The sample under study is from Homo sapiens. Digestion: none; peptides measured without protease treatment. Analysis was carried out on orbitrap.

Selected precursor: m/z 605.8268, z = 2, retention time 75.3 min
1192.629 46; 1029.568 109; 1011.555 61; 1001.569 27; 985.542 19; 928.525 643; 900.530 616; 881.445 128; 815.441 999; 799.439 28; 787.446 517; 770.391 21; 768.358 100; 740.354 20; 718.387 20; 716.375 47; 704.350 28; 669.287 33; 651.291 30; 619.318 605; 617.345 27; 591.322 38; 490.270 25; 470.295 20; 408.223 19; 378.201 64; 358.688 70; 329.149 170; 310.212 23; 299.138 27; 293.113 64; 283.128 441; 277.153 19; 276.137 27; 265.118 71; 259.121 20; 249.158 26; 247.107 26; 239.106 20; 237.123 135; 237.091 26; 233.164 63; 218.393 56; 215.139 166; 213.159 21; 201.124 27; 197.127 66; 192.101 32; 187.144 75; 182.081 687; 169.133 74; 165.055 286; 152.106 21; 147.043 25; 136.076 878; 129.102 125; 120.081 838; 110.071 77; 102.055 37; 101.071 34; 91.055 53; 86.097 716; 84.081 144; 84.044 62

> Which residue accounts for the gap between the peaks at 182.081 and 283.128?
That is a gap of 101.047, so it matches threonine (T) (residue mass 101.048).

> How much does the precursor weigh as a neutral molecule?
Applying (m/z − 1.00728) × 2 yields 1209.639 Da.

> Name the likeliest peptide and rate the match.
RLYGEPVLTY [99%]

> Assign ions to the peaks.
815.441 b7 | 136.076 immonium Y | 86.097 immonium L/I | 182.081 y1 | 928.525 b8 | 900.530 a8 | 619.318 b5 | 787.446 a7 | 283.128 y2 | 215.139 int LT | 1029.568 b9 | 187.144 int LT-CO | 169.133 int PV-CO | 265.118 y2-H2O | 358.688 b6 2+ | 197.127 int PV | 378.201 y3-H2O | 84.044 immonium E-H2O | 1011.555 b9-H2O | 716.375 b6 | 591.322 a5 | 102.055 immonium E | 1001.569 a9 | 249.158 int LY-CO | 490.270 b4 | 310.212 int PVL | 213.159 int VL | 408.223 b7 2+ | 277.153 int LY

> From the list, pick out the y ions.
y1 and y2.

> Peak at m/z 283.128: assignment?
m/z 283.128, ion y2, the last 2 residues (TY), charge 1+.